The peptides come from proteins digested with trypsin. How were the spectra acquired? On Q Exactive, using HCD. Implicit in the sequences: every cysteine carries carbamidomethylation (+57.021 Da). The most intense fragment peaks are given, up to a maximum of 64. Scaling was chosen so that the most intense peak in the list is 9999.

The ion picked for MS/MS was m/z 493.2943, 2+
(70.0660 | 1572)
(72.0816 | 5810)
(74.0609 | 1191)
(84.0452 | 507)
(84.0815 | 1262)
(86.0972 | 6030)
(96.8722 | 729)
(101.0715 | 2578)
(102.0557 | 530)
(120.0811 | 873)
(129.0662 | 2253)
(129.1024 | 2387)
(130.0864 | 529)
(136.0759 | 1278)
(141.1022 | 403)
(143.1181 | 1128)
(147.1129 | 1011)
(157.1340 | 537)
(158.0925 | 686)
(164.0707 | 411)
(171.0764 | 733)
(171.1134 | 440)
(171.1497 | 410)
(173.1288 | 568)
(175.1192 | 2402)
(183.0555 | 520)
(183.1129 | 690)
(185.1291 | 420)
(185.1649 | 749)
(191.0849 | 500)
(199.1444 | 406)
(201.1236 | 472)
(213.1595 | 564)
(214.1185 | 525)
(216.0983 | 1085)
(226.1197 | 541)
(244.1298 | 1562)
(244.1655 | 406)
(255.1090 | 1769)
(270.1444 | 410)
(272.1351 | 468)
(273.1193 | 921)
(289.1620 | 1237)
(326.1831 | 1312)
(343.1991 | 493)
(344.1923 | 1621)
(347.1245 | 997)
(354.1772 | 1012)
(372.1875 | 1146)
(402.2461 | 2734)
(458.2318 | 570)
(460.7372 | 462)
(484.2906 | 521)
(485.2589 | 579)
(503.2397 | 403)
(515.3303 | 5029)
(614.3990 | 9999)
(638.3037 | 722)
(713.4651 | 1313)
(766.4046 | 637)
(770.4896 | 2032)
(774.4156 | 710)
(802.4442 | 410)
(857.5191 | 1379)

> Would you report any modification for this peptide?
No modification to report.

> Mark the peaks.
175.1192: y1
289.1620: y2
402.2461: y3
515.3303: y4
614.3990: y5
713.4651: y6
770.4896: y7
857.5191: y8
129.0662: b2
216.0983: b3
273.1193: b4
372.1875: b5
158.0925: y1-NH3
272.1351: y2-NH3
255.1090: b4-H2O
354.1772: b5-H2O
101.0715: a2
344.1923: a5
484.2906: p-H2O++
171.1497: internal VV-CO
185.1649: internal VL-CO
199.1444: internal VV
213.1595: internal VL
226.1197: internal SGV-H2O
244.1298: internal SGV
343.1991: internal SGVV
72.0816: immonium V
86.0972: immonium L/I

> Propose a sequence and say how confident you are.
#1 GASGVVLLNR - secure, 99%

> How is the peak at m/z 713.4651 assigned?
m/z 713.4651 is identified as y6, representing the last 6 residues (VVLLNR), charge 1+.

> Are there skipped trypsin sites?
No missed cleavages.